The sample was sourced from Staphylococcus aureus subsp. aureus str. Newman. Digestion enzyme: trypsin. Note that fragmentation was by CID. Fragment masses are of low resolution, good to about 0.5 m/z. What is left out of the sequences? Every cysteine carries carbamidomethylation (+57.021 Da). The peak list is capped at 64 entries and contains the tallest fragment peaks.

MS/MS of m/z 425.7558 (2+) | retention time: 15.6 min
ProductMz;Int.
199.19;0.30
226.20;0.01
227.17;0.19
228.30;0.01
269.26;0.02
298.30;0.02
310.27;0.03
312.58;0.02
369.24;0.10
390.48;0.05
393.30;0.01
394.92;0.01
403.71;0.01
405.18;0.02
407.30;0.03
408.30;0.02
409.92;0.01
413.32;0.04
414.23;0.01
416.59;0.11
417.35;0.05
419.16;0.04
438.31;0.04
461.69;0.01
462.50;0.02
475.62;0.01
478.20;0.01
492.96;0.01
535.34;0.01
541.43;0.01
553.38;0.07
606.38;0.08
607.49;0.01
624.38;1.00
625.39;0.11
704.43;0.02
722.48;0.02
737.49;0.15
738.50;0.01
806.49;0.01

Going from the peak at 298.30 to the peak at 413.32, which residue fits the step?
The separation is 115.02, consistent with aspartate (D) at residue mass 115.03.

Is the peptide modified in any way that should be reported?
None.

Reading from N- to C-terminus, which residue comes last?
The residue is lysine (K).

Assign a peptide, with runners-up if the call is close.
1. ILADKYK 99%

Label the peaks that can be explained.
y5 624.38
a2 199.19
b2 227.17
y6 737.49
parent-H2O²⁺ 416.59
y5 13C 625.39
y6²⁺ 369.24
y5-H2O 606.38
y4 553.38
y3 438.31
b4 413.32
y2 310.27
b6 704.43
b3 298.30
y5-H2O 13C 607.49
y6 13C 738.50
b4 13C 414.23

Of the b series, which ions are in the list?
b2, b3, b4 and b6.

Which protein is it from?
Foldase protein PrsA (prsA, A6QI23), residues 67 to 73.